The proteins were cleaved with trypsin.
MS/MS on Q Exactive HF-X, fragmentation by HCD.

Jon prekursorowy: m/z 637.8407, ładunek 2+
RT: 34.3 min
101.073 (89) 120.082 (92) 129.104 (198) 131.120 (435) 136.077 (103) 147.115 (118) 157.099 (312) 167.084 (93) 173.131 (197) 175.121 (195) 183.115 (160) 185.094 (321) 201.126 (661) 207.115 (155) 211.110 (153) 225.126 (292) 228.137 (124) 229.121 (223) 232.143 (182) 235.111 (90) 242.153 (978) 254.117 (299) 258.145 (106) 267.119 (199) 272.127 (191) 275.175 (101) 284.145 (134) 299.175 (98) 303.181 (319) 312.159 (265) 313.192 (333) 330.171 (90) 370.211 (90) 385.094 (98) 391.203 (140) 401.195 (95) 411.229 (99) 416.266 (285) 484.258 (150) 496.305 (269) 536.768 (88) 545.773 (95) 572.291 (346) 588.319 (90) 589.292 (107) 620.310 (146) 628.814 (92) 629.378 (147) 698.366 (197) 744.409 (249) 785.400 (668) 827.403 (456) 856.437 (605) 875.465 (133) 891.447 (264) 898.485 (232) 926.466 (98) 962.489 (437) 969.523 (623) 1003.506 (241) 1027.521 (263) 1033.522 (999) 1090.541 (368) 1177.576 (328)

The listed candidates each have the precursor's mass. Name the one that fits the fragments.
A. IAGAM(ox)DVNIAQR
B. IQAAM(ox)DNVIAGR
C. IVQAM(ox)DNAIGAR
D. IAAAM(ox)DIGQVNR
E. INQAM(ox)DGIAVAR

IQAAM(ox)DNVIAGR, listed as B.

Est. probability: 99%
Fragment assignments: 1033.522 (y10), 242.153 (b2), 969.523 (y10-64), 962.489 (y9), 572.291 (y11-18(2+)), 313.192 (b3), 303.181 (y3), 225.126 (b2-17), 416.266 (y4), 891.447 (y8), 744.409 (y7), 898.485 (y9-64), 175.121 (y1), 232.143 (y2), 629.378 (y6), 101.073 (immonium Q)